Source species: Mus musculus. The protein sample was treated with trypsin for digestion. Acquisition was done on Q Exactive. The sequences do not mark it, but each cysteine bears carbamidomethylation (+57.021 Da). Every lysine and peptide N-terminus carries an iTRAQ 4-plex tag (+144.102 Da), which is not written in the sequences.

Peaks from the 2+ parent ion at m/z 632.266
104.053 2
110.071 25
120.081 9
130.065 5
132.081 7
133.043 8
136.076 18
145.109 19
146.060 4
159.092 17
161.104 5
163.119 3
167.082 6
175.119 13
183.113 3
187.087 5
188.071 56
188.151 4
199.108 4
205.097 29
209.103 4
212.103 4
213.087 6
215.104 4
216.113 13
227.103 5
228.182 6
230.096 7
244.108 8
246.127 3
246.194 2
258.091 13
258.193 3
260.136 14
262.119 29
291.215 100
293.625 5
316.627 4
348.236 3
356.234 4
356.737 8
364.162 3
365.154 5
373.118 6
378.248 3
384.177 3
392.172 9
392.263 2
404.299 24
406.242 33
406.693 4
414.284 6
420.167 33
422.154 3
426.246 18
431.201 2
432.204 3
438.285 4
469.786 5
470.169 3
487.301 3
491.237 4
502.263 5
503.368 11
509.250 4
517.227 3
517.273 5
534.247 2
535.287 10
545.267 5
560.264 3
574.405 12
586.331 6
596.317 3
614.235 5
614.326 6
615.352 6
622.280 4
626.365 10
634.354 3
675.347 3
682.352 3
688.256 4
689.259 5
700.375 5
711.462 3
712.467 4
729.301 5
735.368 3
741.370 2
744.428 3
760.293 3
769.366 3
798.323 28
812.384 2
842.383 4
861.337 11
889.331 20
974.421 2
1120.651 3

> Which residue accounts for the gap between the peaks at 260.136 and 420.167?
The spacing of 160.031 matches cysteine (C) with carbamidomethylation, whose residue mass is 160.031.

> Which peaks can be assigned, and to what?
y1 +W = 205.097, y2 +G = 262.119, b1 +D = 260.136, b2 +C = 420.167, b5 +PDP = 729.301, b6 +C = 889.331, y1-H2O = 187.087, y2-H2O = 244.108, y4-H2O = 517.227, b4-H2O = 614.235, a2 = 392.172, a6 = 861.337, imm C(cam) = 133.043, imm W = 159.092, cleaved tag = 145.109

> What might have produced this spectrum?
DCPDPCIGW (0.99)